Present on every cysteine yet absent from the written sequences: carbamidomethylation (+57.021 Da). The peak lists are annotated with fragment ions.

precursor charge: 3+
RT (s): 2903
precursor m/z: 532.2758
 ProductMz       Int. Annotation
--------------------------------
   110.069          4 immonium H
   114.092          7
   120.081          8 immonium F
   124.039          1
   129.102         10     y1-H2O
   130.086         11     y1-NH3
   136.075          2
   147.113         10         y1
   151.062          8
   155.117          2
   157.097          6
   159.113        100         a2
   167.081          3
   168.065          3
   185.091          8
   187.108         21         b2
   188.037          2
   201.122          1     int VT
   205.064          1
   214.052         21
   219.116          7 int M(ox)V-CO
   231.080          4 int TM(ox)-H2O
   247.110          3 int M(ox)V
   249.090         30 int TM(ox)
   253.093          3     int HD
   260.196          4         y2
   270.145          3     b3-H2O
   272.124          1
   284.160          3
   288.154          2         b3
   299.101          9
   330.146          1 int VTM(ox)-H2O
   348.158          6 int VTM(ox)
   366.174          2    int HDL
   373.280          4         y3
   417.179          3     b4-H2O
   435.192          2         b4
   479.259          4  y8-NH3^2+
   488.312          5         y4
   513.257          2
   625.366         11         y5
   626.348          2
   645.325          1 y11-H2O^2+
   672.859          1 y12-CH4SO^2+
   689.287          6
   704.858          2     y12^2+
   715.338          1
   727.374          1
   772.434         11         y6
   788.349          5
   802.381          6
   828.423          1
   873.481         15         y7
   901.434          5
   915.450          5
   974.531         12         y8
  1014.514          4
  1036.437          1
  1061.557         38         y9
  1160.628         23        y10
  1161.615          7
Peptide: SVTM(ox)VSTTFHDLIK
Confidence: 99%
Next best: none in contention
Modifications: oxidation on M4; Chemical formula: C70H115N17O23S; Monoisotopic mass: 1593.8072 Da; Share of listed intensity explained: 75%; Protein match: MKT1 protein (SMACR_02537, A0A8S8ZSS4); Position in protein: 264-277; Residues whose order the peaks leave open: S1-V2

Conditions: The biological material was derived from Sordaria macrospora. Recorded for this sample: strain: R19027 (wild type); genotype: wild type; genome: PRJNA391581; material: mycelium; time: 7 days; medium: BMM liquid medium; method: trypsin digestion, pH 8. The peptides result from digestion with trypsin.